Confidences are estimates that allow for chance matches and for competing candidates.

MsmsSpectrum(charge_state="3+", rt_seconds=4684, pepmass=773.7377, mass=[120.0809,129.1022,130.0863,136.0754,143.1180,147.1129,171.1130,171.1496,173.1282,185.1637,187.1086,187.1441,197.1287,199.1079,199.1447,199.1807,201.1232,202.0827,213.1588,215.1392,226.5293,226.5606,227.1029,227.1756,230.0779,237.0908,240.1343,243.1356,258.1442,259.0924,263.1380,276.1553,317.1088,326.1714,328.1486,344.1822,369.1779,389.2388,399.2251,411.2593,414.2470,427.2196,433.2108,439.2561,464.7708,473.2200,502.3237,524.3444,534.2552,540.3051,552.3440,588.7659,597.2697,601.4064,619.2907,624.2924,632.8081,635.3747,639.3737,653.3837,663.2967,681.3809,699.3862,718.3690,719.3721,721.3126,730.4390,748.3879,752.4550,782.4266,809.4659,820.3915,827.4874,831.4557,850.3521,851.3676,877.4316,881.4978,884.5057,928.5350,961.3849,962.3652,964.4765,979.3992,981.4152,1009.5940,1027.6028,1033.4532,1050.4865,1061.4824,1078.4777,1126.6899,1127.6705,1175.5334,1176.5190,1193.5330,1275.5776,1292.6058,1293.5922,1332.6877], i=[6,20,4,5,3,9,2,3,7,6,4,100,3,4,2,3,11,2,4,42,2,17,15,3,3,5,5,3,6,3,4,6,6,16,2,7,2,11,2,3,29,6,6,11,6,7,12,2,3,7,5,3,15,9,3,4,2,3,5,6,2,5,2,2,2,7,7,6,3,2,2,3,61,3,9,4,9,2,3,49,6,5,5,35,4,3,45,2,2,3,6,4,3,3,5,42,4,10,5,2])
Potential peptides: {"TLEEKFESNDVVTPEVLLEK": "very strong, 99%"}
Molecular formula: C103H167N23O37
Calculated mass: 2318.1893 Da
Mass error: +0.8 ppm
Intensity explained: 73%
Backbone bonds with an ion: 14 of 19
Neutral mass: 2318.191 Da
Order taken from the database: T1-L2, K5-F6, S8-D10, E15-V16
Fragment matches:
imm F	120.0809
y1-H2O	129.1022
y1-NH3	130.0863
y1	147.1129
internal-TP-CO	171.1130
internal-VV-CO	171.1496
internal-VT-CO	173.1282
internal-VL-CO	185.1637
a2	187.1441
b2-H2O	197.1287
internal-TP	199.1079
internal-VV	199.1447
internal-LL-CO	199.1807
internal-VT	201.1232
internal-SN	202.0827
internal-VL	213.1588
b2	215.1392
internal-PE	227.1029
internal-LL	227.1756
internal-ND	230.0779
internal-LE	243.1356
y2-H2O	258.1442
internal-EE	259.0924
y2	276.1553
internal-SND	317.1088
b3-H2O	326.1714
internal-TPE	328.1486
b3	344.1822
y3	389.2388
y7^2	414.2470
internal-VTPE	427.2196
internal-PEVL	439.2561
y8^2	464.7708
b4	473.2200
y4	502.3237
internal-EEKF	534.2552
b10^2	597.2697
internal-PEVLLE	681.3809
y6	730.4390
b6	748.3879
y7	827.4874
b7	877.4316
y8	928.5350
y9-H2O	1009.5940
y9	1027.6028
b9-NH3	1061.4824
b10	1193.5330
b11-NH3	1275.5776
b11	1292.6058

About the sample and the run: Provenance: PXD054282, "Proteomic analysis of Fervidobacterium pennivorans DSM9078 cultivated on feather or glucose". The sample was obtained from Fervidobacterium pennivorans DSM 9078. Sample conditions: strain: DSM 9078; genome: CP003260. The proteins underwent trypsin digestion. MS used: Orbitrap Exploris 480.